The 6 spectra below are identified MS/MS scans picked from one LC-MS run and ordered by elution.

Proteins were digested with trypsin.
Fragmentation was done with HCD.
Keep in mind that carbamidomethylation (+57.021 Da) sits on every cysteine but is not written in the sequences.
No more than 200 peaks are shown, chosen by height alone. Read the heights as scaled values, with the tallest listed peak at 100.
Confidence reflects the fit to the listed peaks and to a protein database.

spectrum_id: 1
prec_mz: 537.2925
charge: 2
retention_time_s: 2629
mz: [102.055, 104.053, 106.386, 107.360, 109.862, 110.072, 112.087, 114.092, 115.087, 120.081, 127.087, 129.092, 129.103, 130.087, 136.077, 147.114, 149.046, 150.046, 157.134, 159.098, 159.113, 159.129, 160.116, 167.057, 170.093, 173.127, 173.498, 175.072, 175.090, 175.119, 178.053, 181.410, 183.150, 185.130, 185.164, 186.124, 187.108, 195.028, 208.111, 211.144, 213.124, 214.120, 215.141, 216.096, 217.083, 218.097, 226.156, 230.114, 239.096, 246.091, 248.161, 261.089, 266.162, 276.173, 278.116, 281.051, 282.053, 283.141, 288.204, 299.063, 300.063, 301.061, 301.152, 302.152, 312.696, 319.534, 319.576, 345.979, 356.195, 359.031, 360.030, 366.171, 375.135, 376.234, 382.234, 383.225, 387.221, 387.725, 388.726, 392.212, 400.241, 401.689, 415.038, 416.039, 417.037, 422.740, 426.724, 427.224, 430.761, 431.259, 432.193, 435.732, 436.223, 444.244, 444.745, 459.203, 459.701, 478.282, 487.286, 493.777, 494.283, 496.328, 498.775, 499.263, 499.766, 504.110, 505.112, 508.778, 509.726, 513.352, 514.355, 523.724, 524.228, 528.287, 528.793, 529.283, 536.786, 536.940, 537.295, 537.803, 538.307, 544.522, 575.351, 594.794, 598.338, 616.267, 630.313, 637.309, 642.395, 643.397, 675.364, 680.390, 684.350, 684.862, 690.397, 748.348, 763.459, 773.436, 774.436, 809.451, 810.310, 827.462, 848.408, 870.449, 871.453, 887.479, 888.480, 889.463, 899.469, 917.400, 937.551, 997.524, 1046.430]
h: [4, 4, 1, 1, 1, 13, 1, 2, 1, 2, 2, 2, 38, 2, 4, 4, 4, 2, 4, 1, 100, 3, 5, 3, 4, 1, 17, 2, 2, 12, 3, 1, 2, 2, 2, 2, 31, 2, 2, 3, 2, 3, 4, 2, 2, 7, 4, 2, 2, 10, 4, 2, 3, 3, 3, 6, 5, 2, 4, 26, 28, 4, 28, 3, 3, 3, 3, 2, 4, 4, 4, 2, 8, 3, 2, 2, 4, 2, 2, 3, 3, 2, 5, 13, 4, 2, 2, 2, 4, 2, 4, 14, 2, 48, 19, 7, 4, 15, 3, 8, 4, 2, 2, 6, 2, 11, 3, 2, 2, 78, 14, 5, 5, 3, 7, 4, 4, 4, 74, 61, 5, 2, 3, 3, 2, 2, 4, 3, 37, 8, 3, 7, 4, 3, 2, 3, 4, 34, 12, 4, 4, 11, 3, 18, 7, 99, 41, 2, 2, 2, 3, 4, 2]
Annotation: 175.119 is y_1+ +R, 288.204 is y_2+ +L, 513.352 is y_4+ +PK, 642.395 is y_5+ +E, 773.436 is y_6+ +M, 387.221 is y_6++, 887.479 is y_7+ +N, 444.244 is y_7++, 493.777 is y_8++ +V, 187.108 is b_2+ +SV, 301.152 is b_3+ +N, 432.193 is b_4+ +M, 899.469 is b_8+, 496.328 is y_4-NH3+, 312.696 is y_5-H2O++, 870.449 is y_7-NH3+, 435.732 is y_7-NH3++, 283.141 is b_3-H2O+, 159.113 is a_2+, 528.287 is parent-H2O++, 537.295 is parent++, 186.124 is VN-CO internal, 214.120 is VN internal, 218.097 is NM-CO internal, 226.156 is PK internal, 246.091 is NM internal, 375.135 is NME internal, 102.055 is imm(E), 104.053 is imm(M), 112.087 is imm(R-NH3), 160.116 is a_2+ isotope, 302.152 is b_3+ isotope, 387.725 is y_6++ isotope, 444.745 is y_7++ isotope, 494.283 is y_8++ isotope, 514.355 is y_4+ isotope, 643.397 is y_5+ isotope, 774.436 is y_6+ isotope, 871.453 is y_7-NH3+ isotope, 888.480 is y_7+ isotope
Call: SVNMEPKLR
Confidence: very strong
Modified residues: none | Theoretical neutral mass: 1072.5699 Da | Measured neutral mass: 1072.570 Da

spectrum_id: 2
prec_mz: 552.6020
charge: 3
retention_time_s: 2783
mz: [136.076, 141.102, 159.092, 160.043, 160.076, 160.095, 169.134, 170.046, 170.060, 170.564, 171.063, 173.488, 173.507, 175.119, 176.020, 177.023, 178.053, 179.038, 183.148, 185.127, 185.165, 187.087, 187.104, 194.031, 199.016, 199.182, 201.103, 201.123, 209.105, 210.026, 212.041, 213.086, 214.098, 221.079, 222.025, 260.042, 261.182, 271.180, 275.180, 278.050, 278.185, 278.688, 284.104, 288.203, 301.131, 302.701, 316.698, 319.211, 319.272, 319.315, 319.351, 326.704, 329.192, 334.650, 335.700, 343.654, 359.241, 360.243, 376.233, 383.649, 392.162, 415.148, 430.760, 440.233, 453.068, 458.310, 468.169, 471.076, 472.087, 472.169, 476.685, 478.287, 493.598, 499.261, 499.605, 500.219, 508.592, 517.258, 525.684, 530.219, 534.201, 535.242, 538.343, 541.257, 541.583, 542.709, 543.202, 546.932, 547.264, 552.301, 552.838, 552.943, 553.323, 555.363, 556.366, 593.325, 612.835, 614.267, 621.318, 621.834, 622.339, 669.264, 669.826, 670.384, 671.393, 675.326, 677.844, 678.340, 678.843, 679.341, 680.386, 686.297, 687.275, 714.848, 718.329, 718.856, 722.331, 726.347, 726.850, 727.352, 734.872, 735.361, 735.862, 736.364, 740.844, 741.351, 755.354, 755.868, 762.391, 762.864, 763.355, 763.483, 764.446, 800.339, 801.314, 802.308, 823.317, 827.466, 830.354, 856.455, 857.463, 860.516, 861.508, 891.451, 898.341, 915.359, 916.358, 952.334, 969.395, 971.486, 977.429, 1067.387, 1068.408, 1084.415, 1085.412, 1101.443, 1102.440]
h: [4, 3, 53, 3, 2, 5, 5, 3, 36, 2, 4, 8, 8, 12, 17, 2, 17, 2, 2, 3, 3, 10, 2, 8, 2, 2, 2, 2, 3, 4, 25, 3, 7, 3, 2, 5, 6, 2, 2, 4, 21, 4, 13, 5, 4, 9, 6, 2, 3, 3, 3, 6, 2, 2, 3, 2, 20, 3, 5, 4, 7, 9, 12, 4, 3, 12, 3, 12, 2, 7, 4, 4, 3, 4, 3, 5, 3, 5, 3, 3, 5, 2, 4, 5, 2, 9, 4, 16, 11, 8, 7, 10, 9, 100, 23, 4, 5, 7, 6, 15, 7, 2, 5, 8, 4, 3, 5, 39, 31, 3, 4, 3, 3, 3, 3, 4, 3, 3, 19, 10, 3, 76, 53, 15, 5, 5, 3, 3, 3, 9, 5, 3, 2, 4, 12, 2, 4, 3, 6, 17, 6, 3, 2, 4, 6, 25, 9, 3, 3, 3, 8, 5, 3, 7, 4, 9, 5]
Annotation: 175.119 is y_1+ +R, 288.203 is y_2+ +I, 359.241 is y_3+ +A, 458.310 is y_4+ +V, 555.363 is y_5+ +P, 278.185 is y_5++, 670.384 is y_6+ +D, 335.700 is y_6++, 856.455 is y_8+ +GE, 971.486 is y_9+ +N[+0.9840], 621.318 is y_11++ +NR, 678.340 is y_12++ +N, 735.361 is y_13++ +N, 301.131 is b_2+ +WN, 800.339 is b_6+, 1101.443 is b_9+ +GED, 741.351 is b_13++, 271.180 is y_2-NH3+, 669.826 is y_12-NH3++, 726.850 is y_13-NH3++, 284.104 is b_2-NH3+, 334.650 is b_5-NH3++, 392.162 is b_6-NH3++, 1084.415 is b_9-NH3+, 542.709 is b_9-NH3++, 546.932 is parent-NH3+++, 185.127 is AI internal, 213.086 is DP internal, 500.219 is NNRN[+0.9840] internal, 159.092 is imm(W), 160.095 is imm(W) isotope, 278.688 is y_5++ isotope, 360.243 is y_3+ isotope, 547.264 is parent-NH3+++ isotope, 556.366 is y_5+ isotope, 671.393 is y_6+ isotope, 678.843 is y_12++ isotope, 679.341 is y_12++ 2nd isotope, 727.352 is y_13-NH3++ isotope, 735.862 is y_13++ isotope, 736.364 is y_13++ 2nd isotope, 857.463 is y_8+ isotope, 1085.412 is b_9-NH3+ isotope, 1102.440 is b_9+ isotope
Call: WNNNRN[+0.9840]GEDPVAIR
Confidence: very strong
Modified residues: deamidation on N6 | Theoretical neutral mass: 1654.7812 Da | Measured neutral mass: 1654.784 Da

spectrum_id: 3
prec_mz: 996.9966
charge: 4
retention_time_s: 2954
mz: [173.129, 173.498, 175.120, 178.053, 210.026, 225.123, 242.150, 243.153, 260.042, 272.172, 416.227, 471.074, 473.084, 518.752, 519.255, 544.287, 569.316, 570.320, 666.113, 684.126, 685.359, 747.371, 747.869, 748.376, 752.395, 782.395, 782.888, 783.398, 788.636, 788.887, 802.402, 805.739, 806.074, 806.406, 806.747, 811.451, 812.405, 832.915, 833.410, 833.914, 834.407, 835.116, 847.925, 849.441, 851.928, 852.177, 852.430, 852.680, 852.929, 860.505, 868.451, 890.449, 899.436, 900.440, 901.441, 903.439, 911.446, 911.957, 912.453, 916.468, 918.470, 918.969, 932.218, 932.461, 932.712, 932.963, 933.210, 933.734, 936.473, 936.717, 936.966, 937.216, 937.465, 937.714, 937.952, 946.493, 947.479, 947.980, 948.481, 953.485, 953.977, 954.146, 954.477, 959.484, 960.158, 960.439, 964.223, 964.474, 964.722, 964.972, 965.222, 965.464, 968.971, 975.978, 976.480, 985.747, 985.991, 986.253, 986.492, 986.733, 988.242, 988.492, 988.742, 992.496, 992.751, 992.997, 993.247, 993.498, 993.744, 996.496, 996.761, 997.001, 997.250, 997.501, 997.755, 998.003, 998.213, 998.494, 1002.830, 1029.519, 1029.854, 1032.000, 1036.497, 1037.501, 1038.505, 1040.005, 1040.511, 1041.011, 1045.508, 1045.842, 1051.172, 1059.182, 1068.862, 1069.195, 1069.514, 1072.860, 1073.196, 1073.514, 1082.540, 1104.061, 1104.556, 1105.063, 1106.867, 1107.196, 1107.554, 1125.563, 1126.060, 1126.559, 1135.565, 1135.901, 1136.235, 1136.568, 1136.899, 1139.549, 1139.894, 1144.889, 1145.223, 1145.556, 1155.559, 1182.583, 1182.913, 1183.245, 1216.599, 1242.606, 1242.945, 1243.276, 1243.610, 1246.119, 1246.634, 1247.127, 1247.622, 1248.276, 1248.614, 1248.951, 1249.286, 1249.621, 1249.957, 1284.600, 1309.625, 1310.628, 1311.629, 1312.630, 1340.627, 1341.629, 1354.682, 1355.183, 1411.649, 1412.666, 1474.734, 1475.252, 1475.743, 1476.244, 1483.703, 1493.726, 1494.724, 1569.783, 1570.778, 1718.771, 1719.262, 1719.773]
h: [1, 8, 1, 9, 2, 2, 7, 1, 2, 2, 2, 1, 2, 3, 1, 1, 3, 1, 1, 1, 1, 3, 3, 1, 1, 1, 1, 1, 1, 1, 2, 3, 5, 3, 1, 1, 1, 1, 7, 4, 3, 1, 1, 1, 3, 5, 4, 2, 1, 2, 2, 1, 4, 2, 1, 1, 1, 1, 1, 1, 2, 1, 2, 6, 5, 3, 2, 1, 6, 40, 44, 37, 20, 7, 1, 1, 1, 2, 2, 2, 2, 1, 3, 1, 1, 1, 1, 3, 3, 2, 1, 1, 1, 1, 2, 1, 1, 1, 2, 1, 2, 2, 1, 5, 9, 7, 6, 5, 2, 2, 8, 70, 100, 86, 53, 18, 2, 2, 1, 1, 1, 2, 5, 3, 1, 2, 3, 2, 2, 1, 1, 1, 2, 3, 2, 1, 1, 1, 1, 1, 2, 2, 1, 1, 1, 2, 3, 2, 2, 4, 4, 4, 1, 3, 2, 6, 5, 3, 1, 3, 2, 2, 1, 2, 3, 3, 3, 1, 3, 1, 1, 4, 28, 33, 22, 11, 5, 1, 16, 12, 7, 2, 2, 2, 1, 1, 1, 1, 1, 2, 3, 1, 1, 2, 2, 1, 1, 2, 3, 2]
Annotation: 175.120 is y_1+ +R, 569.316 is y_5+, 812.405 is y_7+ +QD, 899.436 is y_8+ +S, 1036.497 is y_9+ +H, 518.752 is y_9++, 1135.565 is y_10+ +V, 1493.726 is y_13+ +PNF, 747.371 is y_13++, 911.446 is y_17++, 975.978 is y_18++ +E, 1040.005 is y_19++ +Q, 1104.061 is y_20++ +K, 805.739 is y_22+++ +AH, 1072.860 is y_29+++, 1248.276 is y_34+++, 242.150 is b_2+ +LQ, 1569.783 is b_14+, 953.485 is b_17++ +AHK, 1125.563 is b_20++ +QES, 1246.119 is b_23++ +GIA, 1474.734 is b_27++, 225.123 is b_2-NH3+, 1073.514 is b_19-NH3++, 992.496 is parent-NH3++++, 243.153 is b_2+ isotope, 519.255 is y_9++ isotope, 570.320 is y_5+ isotope, 747.869 is y_13++ isotope, 748.376 is y_13++ 2nd isotope, 806.074 is y_22+++ isotope, 806.406 is y_22+++ 2nd isotope, 806.747 is y_22+++ 3rd isotope, 900.440 is y_8+ isotope, 901.441 is y_8+ 2nd isotope, 976.480 is y_18++ isotope, 992.751 is parent-NH3++++ isotope, 992.997 is parent-NH3++++ 2nd isotope, 993.247 is parent-NH3++++ 3rd isotope, 1037.501 is y_9+ isotope, 1038.505 is y_9+ 2nd isotope, 1040.511 is y_19++ isotope, 1041.011 is y_19++ 2nd isotope, 1073.196 is y_29+++ isotope, 1104.556 is y_20++ isotope, 1105.063 is y_20++ 2nd isotope, 1126.060 is b_20++ isotope, 1126.559 is b_20++ 2nd isotope, 1136.568 is y_10+ isotope, 1248.614 is y_34+++ isotope, 1248.951 is y_34+++ 2nd isotope, 1249.286 is y_34+++ 3rd isotope, 1494.724 is y_13+ isotope, 1570.778 is b_14+ isotope
Call: LQPTINTNKDSEIDAHKQESGIAPNFVHSQDGSHLR with an M+1 precursor
Confidence: strong
Modified residues: none | Theoretical neutral mass: 3982.9522 Da | Measured neutral mass: 3983.957 Da (M+1 peak)

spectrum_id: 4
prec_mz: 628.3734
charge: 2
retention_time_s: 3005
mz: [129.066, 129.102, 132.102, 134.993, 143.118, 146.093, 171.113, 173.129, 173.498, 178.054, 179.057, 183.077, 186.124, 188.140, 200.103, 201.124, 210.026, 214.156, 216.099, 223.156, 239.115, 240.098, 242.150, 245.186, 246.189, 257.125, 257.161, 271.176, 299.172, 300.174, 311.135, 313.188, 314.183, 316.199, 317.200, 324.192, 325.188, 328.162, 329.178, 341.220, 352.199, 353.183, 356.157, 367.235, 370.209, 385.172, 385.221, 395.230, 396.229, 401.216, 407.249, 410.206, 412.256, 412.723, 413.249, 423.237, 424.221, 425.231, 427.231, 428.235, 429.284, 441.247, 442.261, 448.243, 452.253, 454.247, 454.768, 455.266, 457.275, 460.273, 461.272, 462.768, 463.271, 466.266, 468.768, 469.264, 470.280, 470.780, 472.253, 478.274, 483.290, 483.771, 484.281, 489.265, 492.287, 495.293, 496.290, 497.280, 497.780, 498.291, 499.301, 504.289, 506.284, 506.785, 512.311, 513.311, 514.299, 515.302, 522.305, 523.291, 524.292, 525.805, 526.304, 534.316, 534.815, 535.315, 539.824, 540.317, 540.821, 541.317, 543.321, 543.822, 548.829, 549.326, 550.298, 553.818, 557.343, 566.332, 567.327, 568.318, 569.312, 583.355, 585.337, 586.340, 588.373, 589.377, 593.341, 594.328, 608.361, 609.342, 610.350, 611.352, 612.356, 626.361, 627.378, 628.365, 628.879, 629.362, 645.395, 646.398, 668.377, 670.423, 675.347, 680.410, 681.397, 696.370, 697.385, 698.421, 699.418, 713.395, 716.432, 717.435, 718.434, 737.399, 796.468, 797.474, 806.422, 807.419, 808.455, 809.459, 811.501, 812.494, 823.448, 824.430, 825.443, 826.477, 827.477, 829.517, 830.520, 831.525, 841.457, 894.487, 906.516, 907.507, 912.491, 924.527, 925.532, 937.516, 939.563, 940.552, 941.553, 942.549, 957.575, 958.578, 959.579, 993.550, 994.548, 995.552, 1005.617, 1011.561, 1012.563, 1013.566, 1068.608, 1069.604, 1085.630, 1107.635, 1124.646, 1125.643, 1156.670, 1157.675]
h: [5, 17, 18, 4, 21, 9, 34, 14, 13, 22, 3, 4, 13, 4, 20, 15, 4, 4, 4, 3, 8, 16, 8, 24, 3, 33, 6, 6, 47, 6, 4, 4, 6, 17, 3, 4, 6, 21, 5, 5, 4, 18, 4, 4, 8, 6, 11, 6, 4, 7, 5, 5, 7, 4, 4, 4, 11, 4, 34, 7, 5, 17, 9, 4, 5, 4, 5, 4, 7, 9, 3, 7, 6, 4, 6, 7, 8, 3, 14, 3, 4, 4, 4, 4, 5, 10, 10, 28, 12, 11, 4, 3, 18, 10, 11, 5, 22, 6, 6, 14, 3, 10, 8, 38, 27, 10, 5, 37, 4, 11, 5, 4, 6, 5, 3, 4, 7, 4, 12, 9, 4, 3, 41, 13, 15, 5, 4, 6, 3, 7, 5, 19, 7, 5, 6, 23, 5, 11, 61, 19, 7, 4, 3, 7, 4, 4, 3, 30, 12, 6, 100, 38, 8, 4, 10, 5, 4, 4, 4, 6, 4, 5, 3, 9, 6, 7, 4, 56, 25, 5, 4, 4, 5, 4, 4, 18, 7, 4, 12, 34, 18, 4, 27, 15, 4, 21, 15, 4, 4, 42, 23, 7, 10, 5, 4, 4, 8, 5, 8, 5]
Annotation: 132.102 is y_1+ +L, 245.186 is y_2+ +L, 460.273 is y_4+ +QS, 588.373 is y_5+ +K, 645.395 is y_6+ +G, 716.432 is y_7+ +A, 829.517 is y_8+ +L, 957.575 is y_9+ +Q, 1085.630 is y_10+ +Q, 543.321 is y_10++, 1156.670 is y_11+ +A, 171.113 is b_2+ +VA, 299.172 is b_3+ +Q, 427.231 is b_4+ +Q, 540.317 is b_5+ +L, 611.352 is b_6+ +A, 668.377 is b_7+ +G, 796.468 is b_8+ +K, 924.527 is b_9+ +Q, 462.768 is b_9++, 1011.561 is b_10+ +S, 506.284 is b_10++, 1124.646 is b_11+ +L, 698.421 is y_7-H2O+, 811.501 is y_8-H2O+, 812.494 is y_8-NH3+, 939.563 is y_9-H2O+, 940.552 is y_9-NH3+, 1068.608 is y_10-NH3+, 534.316 is y_10-H2O++, 410.206 is b_4-NH3+, 522.305 is b_5-H2O+, 523.291 is b_5-NH3+, 593.341 is b_6-H2O+, 594.328 is b_6-NH3+, 906.516 is b_9-H2O+, 907.507 is b_9-NH3+, 993.550 is b_10-H2O+, 497.280 is b_10-H2O++, 553.818 is b_11-H2O++, 143.118 is a_2+, 271.176 is a_3+, 583.355 is a_6+, 129.066 is AG internal, 173.129 is SL-CO internal, 186.124 is GK internal, 200.103 is AQ internal, 201.124 is SL internal, 214.156 is QL-CO internal, 216.099 is QS internal, 242.150 is QL internal, 257.125 is QQ internal, 257.161 is KQ internal, 313.188 is QLA internal, 314.183 is GKQ internal, 328.162 is AQQ internal, 370.209 is QQL internal, 385.221 is AGKQ internal, 401.216 is GKQS internal, 441.247 is AQQL internal, 457.275 is KQSL internal, 246.189 is y_2+ isotope, 300.174 is b_3+ isotope, 428.235 is b_4+ isotope, 461.272 is y_4+ isotope, 463.271 is b_9++ isotope, 497.780 is b_10-H2O++ isotope, 506.785 is b_10++ isotope, 524.292 is b_5-NH3+ isotope, 534.815 is y_10-H2O++ isotope, 535.315 is y_10-H2O++ 2nd isotope, 541.317 is b_5+ isotope, 543.822 is y_10++ isotope, 589.377 is y_5+ isotope, 612.356 is b_6+ isotope, 646.398 is y_6+ isotope, 699.418 is y_7-H2O+ isotope, 717.435 is y_7+ isotope, 718.434 is y_7+ 2nd isotope, 797.474 is b_8+ isotope, 830.520 is y_8+ isotope, 831.525 is y_8+ 2nd isotope, 925.532 is b_9+ isotope, 941.553 is y_9-NH3+ isotope, 942.549 is y_9-NH3+ 2nd isotope, 958.578 is y_9+ isotope, 959.579 is y_9+ 2nd isotope, 994.548 is b_10-H2O+ isotope, 995.552 is b_10-H2O+ 2nd isotope, 1012.563 is b_10+ isotope, 1013.566 is b_10+ 2nd isotope, 1069.604 is y_10-NH3+ isotope, 1125.643 is b_11+ isotope, 1157.675 is y_11+ isotope
Call: VAQQLAGKQSLL
Confidence: very strong
Modified residues: none | Theoretical neutral mass: 1254.7296 Da | Measured neutral mass: 1254.732 Da

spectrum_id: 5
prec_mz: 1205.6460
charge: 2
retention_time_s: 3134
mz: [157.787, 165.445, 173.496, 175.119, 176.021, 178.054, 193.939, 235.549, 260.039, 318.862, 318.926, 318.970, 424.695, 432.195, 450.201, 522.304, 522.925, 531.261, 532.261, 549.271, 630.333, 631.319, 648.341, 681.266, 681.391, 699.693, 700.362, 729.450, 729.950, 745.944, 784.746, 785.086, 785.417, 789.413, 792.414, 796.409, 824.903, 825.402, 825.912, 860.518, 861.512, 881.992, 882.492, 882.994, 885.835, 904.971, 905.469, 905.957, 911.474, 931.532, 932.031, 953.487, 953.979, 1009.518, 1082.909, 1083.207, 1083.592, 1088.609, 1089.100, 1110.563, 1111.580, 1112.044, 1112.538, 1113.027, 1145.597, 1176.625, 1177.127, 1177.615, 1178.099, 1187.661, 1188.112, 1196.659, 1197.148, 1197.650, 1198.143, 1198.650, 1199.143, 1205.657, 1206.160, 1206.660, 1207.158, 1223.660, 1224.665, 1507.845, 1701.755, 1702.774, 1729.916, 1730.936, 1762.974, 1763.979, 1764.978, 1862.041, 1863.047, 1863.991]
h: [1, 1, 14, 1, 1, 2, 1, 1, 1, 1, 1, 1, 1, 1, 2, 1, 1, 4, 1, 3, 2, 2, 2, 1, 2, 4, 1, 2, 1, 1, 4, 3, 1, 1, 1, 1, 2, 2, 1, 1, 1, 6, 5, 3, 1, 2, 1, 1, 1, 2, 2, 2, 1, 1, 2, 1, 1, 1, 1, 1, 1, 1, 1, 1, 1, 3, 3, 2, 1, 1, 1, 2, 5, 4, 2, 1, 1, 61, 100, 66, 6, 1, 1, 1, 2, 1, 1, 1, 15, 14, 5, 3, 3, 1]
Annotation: 175.119 is y_1+ +R, 681.391 is y_6+, 796.409 is y_7+ +D, 1009.518 is y_10+ +GGV, 1110.563 is y_11+ +T, 1223.660 is y_12+ +L, 1507.845 is y_15+ +GKV, 1762.974 is y_18+ +PAS, 881.992 is y_18++, 1862.041 is y_19+ +V, 931.532 is y_19++, 1088.609 is y_22++ +NTV, 450.201 is b_4+, 549.271 is b_5+ +V, 648.341 is b_6+ +V, 1187.661 is b_12+, 1729.916 is b_18+, 789.413 is y_16-NH3++, 432.195 is b_4-H2O+, 531.261 is b_5-H2O+, 630.333 is b_6-H2O+, 631.319 is b_6-NH3+, 1196.659 is parent-H2O++, 1197.148 is parent-NH3++, 1205.657 is parent++, 532.261 is b_5-H2O+ isotope, 882.492 is y_18++ isotope, 882.994 is y_18++ 2nd isotope, 932.031 is y_19++ isotope, 1197.650 is parent-NH3++ isotope, 1198.143 is parent-NH3++ 2nd isotope, 1198.650 is parent-NH3++ 3rd isotope, 1206.160 is parent++ isotope, 1206.660 is parent++ 2nd isotope, 1207.158 is parent++ 3rd isotope, 1224.665 is y_12+ isotope, 1763.979 is y_18+ isotope, 1764.978 is y_18+ 2nd isotope, 1863.047 is y_19+ isotope
Call: AYNTVVPASGKVLTGGVDANALHR
Confidence: strong
Modified residues: none | Theoretical neutral mass: 2409.2765 Da | Measured neutral mass: 2409.277 Da

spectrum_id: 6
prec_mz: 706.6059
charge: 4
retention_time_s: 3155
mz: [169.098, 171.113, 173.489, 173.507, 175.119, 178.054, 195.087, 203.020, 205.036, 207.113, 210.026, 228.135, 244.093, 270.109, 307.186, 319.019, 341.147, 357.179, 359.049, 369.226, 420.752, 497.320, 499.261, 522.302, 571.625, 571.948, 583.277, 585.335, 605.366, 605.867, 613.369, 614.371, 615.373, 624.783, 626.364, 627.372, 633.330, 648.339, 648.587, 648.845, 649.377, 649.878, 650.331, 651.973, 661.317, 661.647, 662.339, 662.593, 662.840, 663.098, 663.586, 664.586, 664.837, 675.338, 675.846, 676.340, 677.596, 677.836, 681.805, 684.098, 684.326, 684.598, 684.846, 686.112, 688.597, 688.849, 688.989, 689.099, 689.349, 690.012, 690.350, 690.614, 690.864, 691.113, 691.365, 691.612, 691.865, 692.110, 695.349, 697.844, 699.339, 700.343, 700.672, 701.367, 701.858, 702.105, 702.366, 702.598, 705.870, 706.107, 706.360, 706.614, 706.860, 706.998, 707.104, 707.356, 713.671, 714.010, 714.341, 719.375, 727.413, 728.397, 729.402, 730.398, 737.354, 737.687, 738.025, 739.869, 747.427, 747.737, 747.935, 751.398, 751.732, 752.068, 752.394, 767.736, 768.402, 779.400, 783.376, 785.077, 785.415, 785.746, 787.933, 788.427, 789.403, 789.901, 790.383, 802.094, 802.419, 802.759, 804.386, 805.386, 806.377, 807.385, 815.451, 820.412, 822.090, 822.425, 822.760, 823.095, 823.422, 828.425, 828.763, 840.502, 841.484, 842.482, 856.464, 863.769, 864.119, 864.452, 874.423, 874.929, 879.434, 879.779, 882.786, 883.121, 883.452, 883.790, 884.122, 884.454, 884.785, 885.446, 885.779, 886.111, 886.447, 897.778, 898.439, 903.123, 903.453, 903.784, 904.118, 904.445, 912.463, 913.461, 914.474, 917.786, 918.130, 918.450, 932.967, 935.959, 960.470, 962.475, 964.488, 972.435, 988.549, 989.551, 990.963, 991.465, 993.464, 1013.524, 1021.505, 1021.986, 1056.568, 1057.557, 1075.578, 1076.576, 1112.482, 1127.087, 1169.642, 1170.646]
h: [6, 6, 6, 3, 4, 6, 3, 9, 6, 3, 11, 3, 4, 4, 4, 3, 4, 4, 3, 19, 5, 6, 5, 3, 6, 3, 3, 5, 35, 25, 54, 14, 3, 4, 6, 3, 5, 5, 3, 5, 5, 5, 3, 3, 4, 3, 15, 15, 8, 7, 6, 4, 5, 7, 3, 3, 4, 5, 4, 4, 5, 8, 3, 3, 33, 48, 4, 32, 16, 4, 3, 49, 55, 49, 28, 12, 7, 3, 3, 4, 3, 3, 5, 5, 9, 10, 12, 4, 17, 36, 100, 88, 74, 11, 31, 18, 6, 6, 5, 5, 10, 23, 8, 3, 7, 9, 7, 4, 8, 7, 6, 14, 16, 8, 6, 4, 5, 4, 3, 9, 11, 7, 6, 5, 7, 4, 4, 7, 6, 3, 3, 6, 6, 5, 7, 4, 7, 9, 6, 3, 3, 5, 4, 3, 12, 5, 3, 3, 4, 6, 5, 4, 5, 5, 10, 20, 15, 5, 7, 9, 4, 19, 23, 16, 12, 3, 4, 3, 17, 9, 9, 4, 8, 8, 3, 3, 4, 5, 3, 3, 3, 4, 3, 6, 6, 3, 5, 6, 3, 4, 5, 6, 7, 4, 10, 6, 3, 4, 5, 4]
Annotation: 175.119 is y_1+ +R, 613.369 is y_5+, 307.186 is y_5++, 728.397 is y_6+ +D, 841.484 is y_7+ +I, 988.549 is y_8+ +F, 1075.578 is y_9+ +S, 787.933 is y_15++, 856.464 is y_16++ +H, 633.330 is y_18+++ +AD, 751.398 is y_21+++ +PEK, 785.077 is y_22+++ +T, 885.446 is y_25+++ +GDE, 917.786 is y_26+++ +P, 688.597 is y_26++++, 169.098 is b_2+ +AP, 341.147 is b_4+ +GD, 624.783 is b_12++, 681.805 is b_14++ +GG, 874.423 is b_18++, 583.277 is b_18+++, 661.317 is b_20+++ +SF, 737.354 is b_22+++ +ID, 1057.557 is y_9-H2O+, 701.858 is parent-H2O++++, 702.105 is parent-NH3++++, 706.360 is parent++++, 228.135 is GGI internal, 270.109 is PGD internal, 614.371 is y_5+ isotope, 615.373 is y_5+ 2nd isotope, 661.647 is b_20+++ isotope, 688.849 is y_26++++ isotope, 689.099 is y_26++++ 2nd isotope, 689.349 is y_26++++ 3rd isotope, 706.614 is parent++++ isotope, 706.860 is parent++++ 2nd isotope, 707.104 is parent++++ 3rd isotope, 729.402 is y_6+ isotope, 737.687 is b_22+++ isotope, 738.025 is b_22+++ 2nd isotope, 751.732 is y_21+++ isotope, 752.068 is y_21+++ 2nd isotope, 785.415 is y_22+++ isotope, 785.746 is y_22+++ 2nd isotope, 842.482 is y_7+ isotope, 874.929 is b_18++ isotope, 885.779 is y_25+++ isotope, 886.111 is y_25+++ 2nd isotope, 886.447 is y_25+++ 3rd isotope, 989.551 is y_8+ isotope, 1076.576 is y_9+ isotope
Call: APGDETPEKADHGGISGKSFIDPEVLR with an M+1 precursor
Confidence: very strong
Modified residues: none | Theoretical neutral mass: 2821.3883 Da | Measured neutral mass: 2822.394 Da (M+1 peak)